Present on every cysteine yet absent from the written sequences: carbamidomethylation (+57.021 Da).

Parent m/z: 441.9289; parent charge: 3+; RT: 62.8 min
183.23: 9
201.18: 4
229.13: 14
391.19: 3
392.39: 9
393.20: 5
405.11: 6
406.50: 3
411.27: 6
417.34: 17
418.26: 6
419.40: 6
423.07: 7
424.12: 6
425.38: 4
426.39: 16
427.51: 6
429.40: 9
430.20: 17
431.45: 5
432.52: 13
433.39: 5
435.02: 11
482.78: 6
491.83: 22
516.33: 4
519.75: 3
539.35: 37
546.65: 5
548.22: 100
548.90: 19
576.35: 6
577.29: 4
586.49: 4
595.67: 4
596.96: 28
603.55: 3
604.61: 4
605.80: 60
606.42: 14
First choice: LDLIHESILHK[Label:13C(6)]
Conf.: near certain
Cleavages seen: 4 of 10 | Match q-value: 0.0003 | Protein match: Eukaryotic translation initiation factor 4 gamma 2 (Eif4g2, Q62448) | Precursor neutral mass: 1322.765 Da
Fragment assignments: {"201.18": "a2", "229.13": "b2", "426.39": "y7-H2O 2+", "491.83": "y8 2+", "516.33": "y4", "539.35": "y9-H2O 2+", "548.22": "y9 2+", "596.96": "y10-H2O 2+", "605.80": "y10 2+"}

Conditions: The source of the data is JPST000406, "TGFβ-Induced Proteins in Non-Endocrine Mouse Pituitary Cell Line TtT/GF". Sample: Mus musculus. Sample details: strain: TtT/GF; material: cultured cells; silac mix: vehicle (light) and SB431542 TGFβ receptor I inhibitor (heavy); fraction: fraction 14. The digest was prepared with trypsin. The spectra were recorded on LTQ Orbitrap. Fragment masses are of low resolution, good to about 0.5 m/z.